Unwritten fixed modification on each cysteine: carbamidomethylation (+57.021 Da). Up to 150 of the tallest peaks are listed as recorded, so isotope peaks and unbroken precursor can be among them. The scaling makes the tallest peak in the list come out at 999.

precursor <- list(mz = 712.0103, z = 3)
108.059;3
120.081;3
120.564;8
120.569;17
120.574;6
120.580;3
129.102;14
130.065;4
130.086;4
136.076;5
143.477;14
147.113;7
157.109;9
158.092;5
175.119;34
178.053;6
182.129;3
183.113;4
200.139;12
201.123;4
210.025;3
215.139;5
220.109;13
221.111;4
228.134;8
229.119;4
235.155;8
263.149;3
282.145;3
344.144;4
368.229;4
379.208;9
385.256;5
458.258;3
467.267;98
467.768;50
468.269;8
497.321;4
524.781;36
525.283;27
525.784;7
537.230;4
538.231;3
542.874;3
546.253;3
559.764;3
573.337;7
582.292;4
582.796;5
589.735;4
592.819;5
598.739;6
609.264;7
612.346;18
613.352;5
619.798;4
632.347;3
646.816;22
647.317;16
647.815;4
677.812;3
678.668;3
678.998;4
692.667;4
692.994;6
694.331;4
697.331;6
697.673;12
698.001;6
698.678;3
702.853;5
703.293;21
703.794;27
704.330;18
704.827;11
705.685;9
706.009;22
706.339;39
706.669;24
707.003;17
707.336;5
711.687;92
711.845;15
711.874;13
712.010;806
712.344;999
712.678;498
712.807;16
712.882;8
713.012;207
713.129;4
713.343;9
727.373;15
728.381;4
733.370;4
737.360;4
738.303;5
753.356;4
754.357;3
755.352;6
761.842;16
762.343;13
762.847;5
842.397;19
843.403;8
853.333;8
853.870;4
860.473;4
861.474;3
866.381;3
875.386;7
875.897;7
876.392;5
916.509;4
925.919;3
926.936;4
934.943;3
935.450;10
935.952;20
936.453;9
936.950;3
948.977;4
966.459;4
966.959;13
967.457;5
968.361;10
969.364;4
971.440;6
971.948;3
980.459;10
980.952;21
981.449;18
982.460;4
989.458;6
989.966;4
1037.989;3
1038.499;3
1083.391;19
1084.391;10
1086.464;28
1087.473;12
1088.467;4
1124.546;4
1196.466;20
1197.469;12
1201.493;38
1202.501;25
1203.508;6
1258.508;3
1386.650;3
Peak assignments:
175.119,y1
385.256,y3
573.337,y5
467.267,y8^2
524.781,y9^2
582.292,y10^2
646.816,y11^2
704.330,y12^2
761.842,y13^2
989.458,y17^2
497.321,b4
612.346,b5
727.373,b6
842.397,b7
971.440,b8
1086.464,b9
1201.493,b10
1258.508,b11
703.293,b12^2
875.386,b15^2
980.459,b17^2
157.109,y1-H2O
158.092,y1-NH3
368.229,y3-NH3
916.509,y8-NH3
458.258,y8-H2O^2
980.952,y17-NH3^2
866.381,b15-H2O^2
706.009,parent-H2O^3
706.339,parent-NH3^3
712.010,parent^3
200.139,int(QV-CO)
201.123,int(LD-CO)
228.134,int(QV)
229.119,int(LD)
344.144,int(LDD)
120.081,F immonium
467.768,y8^2 isotope
468.269,y8^2 2nd isotope
525.283,y9^2 isotope
525.784,y9^2 2nd isotope
582.796,y10^2 isotope
613.352,b5 isotope
647.317,y11^2 isotope
647.815,y11^2 2nd isotope
703.794,b12^2 isotope
704.827,y12^2 isotope
706.669,parent-NH3^3 isotope
707.003,parent-NH3^3 2nd isotope
707.336,parent-NH3^3 3rd isotope
712.344,parent^3 isotope
712.678,parent^3 2nd isotope
713.012,parent^3 3rd isotope
728.381,b6 isotope
762.343,y13^2 isotope
762.847,y13^2 2nd isotope
843.403,b7 isotope
981.449,y17-NH3^2 isotope
989.966,y17^2 isotope
1087.473,b9 isotope
1088.467,b9 2nd isotope
1202.501,b10 isotope
1203.508,b10 2nd isotope
Peptide call: RQVLDDDEDDGFRSTPLR
Conf.: firm
Chemical formula: C88H140N28O34 | Error: +0.2 ppm | Bonds covered: 13 of 17 | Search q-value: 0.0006 | Protein match: Condensin complex subunit dpy-26 (dpy-26, G5EGE9) | Order taken from the database: Q2-L4, S14-T15, P16-L17

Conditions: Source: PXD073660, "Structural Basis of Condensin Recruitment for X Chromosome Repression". Derived from Caenorhabditis elegans. Recorded for this sample: treatment: BS3 cross-linking; dose: 0.5 mM BS3; extract: in-gel trypsin digest of cross-linked bands. The proteins underwent trypsin digestion. Analysis was carried out on Orbitrap Ascend.